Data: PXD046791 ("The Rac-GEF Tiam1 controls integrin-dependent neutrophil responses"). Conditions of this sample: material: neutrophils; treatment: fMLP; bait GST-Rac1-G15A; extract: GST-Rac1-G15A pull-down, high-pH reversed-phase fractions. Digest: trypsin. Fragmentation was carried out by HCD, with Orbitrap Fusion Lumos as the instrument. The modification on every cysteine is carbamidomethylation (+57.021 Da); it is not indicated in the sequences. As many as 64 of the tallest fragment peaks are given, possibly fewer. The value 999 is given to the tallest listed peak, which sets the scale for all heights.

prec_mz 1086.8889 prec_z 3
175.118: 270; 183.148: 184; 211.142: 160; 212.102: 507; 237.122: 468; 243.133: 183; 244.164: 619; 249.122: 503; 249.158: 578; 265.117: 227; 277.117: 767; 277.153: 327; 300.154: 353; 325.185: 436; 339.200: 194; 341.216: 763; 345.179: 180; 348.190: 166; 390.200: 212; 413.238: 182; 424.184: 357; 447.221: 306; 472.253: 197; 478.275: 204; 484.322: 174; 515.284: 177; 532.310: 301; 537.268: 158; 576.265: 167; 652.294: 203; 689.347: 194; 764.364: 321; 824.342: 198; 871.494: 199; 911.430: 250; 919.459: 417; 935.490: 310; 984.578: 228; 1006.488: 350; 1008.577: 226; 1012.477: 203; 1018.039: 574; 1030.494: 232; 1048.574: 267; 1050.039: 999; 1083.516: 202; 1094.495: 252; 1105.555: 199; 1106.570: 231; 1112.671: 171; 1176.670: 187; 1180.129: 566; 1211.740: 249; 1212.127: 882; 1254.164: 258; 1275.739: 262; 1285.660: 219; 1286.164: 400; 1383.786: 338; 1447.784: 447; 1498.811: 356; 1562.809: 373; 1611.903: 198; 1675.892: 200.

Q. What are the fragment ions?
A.
- y_1, 175.12
- y_8, 935.49
- y_9, 1048.57
- y_10, 1176.67
- y_11, 1275.74
- y_13, 1447.78
- y_14, 1562.81
- y_15, 1675.89
- y_18²⁺, 1050.04
- y_19²⁺, 1106.57
- y_21²⁺, 1212.13
- y_22²⁺, 1285.66
- b_2, 277.12
- b_3, 390.20
- b_4, 447.22
- b_6, 689.35
- y_8-CH4SO, 871.49
- y_9-CH4SO, 984.58
- y_10-CH4SO, 1112.67
- y_11-CH4SO, 1211.74
- y_13-CH4SO, 1383.79
- y_14-CH4SO, 1498.81
- y_15-CH4SO, 1611.90
- y_18-CH4SO²⁺, 1018.04
- y_21-CH4SO²⁺, 1180.13
- a_2, 249.12
- int(ELG), 300.15
- int(PNL), 325.19
- int(ELGL), 413.24
- int(PYY), 424.18
- int(FPNL), 472.25
- int(LPYY), 537.27
- int(PYYID), 652.29
- y_22²⁺ 13C, 1286.16

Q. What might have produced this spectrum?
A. FELGLEFPNLPYYIDGDVKLTQSM(ox)AIIR (prob. 0.99)

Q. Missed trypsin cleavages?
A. 1, C-terminal to K19.

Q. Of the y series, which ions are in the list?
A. y1, y8, y9, y10, y11, y13, y14, y15, y18, y19, y21 and y22.

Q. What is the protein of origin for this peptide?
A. Glutathione S-transferase class-mu 26 kDa isozyme (P08515, Schistosoma japonicum), residues 46 to 73.

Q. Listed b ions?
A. b2, b3, b4 and b6.